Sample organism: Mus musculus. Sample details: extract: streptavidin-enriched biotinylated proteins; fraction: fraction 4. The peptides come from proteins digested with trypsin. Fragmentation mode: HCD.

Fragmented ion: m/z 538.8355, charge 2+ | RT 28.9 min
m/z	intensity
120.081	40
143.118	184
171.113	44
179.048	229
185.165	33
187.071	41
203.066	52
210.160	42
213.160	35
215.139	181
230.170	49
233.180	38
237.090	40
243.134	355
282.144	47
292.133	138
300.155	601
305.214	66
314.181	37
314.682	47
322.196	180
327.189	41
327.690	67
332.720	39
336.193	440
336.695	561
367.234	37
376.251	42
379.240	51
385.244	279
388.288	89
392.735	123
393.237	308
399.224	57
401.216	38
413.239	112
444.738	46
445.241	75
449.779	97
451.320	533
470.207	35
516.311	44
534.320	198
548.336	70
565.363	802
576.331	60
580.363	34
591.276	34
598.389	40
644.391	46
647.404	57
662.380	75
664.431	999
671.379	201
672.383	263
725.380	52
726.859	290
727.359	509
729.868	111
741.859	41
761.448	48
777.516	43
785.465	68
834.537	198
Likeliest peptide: LEGIVNK(tmtpro)
ID confidence: 98%
Next best: n/a
Elemental formula: C42[13C]7H86N10[15N]2O14
Monoisotopic mass: 1075.6562 Da
Share of listed intensity explained: 48%
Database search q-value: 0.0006
Source protein: 26S proteasome non-ATPase regulatory subunit 1 (Psmd1, Q3TXS7)
Measured neutral mass: 1075.656 Da
Fragment assignments: 143.118 = int(GI-CO), 171.113 = int(GI), 185.165 = int(IV-CO), 187.071 = int(EG), 213.160 = int(IV), 215.139 = a2+, 243.134 = b2+, 282.144 = b3-H2O+, 300.155 = b3+, 305.214 = tag ion, 385.244 = a4+, 399.224 = int(EGIV), 413.239 = b4+, 451.320 = y1+, 548.336 = y2-NH3+, 565.363 = y2+, 647.404 = y3-NH3+, 664.431 = y3+, 777.516 = y4+, 834.537 = y5+